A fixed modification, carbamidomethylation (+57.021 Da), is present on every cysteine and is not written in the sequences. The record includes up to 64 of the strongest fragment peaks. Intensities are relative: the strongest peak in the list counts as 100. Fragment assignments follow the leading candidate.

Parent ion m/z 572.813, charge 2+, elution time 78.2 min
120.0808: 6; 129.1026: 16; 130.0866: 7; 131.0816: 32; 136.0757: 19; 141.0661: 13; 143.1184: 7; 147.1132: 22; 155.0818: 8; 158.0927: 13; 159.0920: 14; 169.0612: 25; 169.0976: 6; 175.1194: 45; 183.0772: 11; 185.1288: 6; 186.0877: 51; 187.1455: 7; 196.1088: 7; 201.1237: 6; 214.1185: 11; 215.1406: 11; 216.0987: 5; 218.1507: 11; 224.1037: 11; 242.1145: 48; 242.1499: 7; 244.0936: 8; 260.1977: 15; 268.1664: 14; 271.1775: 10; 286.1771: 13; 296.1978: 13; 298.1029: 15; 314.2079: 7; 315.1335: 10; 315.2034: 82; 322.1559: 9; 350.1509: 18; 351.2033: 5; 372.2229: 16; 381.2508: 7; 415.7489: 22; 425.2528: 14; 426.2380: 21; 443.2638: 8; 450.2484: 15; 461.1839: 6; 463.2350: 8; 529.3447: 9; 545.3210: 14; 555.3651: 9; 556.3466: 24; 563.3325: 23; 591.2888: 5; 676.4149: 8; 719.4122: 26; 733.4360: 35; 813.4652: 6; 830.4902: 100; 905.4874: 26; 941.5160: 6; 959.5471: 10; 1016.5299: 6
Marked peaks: 175.12 [y1], 450.25 [y3], 563.33 [y4], 676.41 [y5], 733.44 [y6], 830.49 [y7], 415.75 [y7(2+)], 186.09 [b2], 315.13 [b3], 545.32 [y4-H2O], 813.47 [y7-NH3], 941.52 [y8-H2O], 169.06 [b2-NH3], 298.10 [b3-NH3], 158.09 [a2], 268.17 [int PGL], 381.25 [int PGLL], 120.08 [immonium F]
Proposed peptide: ANEPGLLQFR, near certain
PTMs: none
Theoretical neutral mass: 1143.6037 Da
Matched intensity: 39%
Source protein: Glutathione S-transferase 11 (100141444, B0LKP4)
Protein positions: 212-221
Taxon: Bombyx mori
Precursor neutral mass: 1143.611 Da
Residues the ladder does not order: A1-N2, Q8-F9

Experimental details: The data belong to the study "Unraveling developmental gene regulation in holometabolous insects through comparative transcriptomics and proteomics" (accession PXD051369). The sample was prepared from Bombyx mori. Recorded for this sample: material: whole animal; time: pupa, day 3 post-pupation; stage: pupa. Enzyme: trypsin. Instrument: Orbitrap Exploris 480; fragmentation: HCD.